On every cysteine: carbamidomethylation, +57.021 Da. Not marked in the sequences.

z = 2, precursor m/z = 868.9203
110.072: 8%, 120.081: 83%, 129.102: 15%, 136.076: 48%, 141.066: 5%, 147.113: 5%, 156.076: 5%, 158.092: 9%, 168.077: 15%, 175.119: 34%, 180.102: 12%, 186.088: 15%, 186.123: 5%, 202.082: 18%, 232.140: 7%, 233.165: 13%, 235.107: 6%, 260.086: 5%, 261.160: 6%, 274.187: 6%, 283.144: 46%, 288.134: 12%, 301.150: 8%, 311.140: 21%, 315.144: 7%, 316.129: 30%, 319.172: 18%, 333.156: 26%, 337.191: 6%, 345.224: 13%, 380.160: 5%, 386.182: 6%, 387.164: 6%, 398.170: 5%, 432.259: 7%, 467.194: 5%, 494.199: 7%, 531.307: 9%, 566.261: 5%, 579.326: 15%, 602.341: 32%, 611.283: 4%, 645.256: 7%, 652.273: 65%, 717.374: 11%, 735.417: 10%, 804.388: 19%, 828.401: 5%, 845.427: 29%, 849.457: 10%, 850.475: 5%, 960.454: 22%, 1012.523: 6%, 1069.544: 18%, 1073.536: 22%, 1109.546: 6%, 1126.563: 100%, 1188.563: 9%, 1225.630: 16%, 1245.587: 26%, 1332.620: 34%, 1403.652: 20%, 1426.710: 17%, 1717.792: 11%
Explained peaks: 175.119 y1 +R; 232.140 y2 +G; 319.172 y3 +S; 432.259 y4 +I; 579.326 y5 +F; 735.417 y7 +GV; 849.457 y8 +N; 1012.523 y9 +Y; 1069.544 y10 +G; 1126.563 y11 +G; 1225.630 y12 +V; 1426.710 y14 +SN; 311.140 b2 +YF; 398.170 b3 +S; 611.283 b5 +NV; 158.092 y1-NH3; 1109.546 y11-NH3; 380.160 b3-H2O; 494.199 b4-H2O; 283.144 a2; 202.082 internal-SN; 233.165 internal-FI-CO; 235.107 internal-FS; 261.160 internal-FI; 301.150 internal-SNV; 120.081 immonium F; 136.076 immonium Y
Interpretation: YFSNVGGYNGVFISGR (0.99)
PTMs: none; Theoretical neutral mass: 1735.8318 Da; Error: -3.3 ppm; Explained intensity: 50%; Cleavages seen: 13 of 15; Stretches of unproven order: Y1-F2, G10-V11

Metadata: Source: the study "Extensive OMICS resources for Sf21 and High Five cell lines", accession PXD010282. Species listed for the study: Spodoptera frugiperda and Trichoplusia ni. Sample details: strain: Sf21; material: cells; extract: tryptic peptides, high pH reversed-phase prefractionated; method: MaxQuant Andromeda peak list, HCD FTMS. Proteolysis: trypsin. The software merged each recognised isotope cluster into one peak at charge 1.